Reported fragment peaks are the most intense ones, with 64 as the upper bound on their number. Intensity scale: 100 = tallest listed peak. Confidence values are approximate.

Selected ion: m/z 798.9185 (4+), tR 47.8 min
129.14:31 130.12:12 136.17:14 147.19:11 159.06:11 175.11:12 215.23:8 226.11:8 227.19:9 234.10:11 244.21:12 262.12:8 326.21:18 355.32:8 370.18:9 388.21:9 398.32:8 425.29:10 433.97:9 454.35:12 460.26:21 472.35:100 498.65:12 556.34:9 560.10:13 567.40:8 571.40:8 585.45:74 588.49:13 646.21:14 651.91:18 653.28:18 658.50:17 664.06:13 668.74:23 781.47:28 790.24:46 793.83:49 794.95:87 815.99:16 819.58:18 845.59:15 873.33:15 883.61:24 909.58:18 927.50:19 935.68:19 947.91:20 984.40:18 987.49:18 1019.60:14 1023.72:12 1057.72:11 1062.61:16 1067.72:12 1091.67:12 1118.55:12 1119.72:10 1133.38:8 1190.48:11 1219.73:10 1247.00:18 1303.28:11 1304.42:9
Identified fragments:
* 793.83 = b20 3+
* 129.14 = y1-H2O
* 883.61 = b15 2+
* 460.26 = y4
* 819.58 = b14 2+
* 1247.00 = b21 2+
* 987.49 = b17 2+ or b25 3+
* 588.49 = y5
* 244.21 = b2
* 147.19 = y1
* 234.10 = y2
* 1303.28 = b22 2+
* 1190.48 = b20 2+
* 1219.73 = y10
* 227.19 = b2-NH3
* 433.97 = b7 2+
* 571.40 = y5-NH3
* 226.11 = b2-H2O
Suggested sequence: KDRKPLQEDDVAEIQHAEEFLIKPESK [near certain, 99%]
Mods: none; Calculated mass: 3191.6463 Da; Matched intensity: 25%; Bonds covered: 11 of 26; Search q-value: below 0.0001; Protein match: H/ACA ribonucleoprotein complex subunit DKC1 (Dkc1, Q9ESX5); Residues: 17-43; Measured neutral mass: 3191.645 Da; Order taken from the database: K1-D2, R3-Q7, E8-I14, H16-A17, E18-F20, P24-E25

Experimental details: Sample origin: Mus musculus. Recorded for this sample: strain: TX1072 female embryonic stem cell line or derived clone; material: embryonic stem cell nuclear extract; extract: anti-FLAG immunoprecipitation, on-bead digest. Proteins were proteolysed with trypsin. How were the spectra acquired? On Orbitrap Fusion, using HCD. Expect fragment mass errors of up to 0.5 m/z.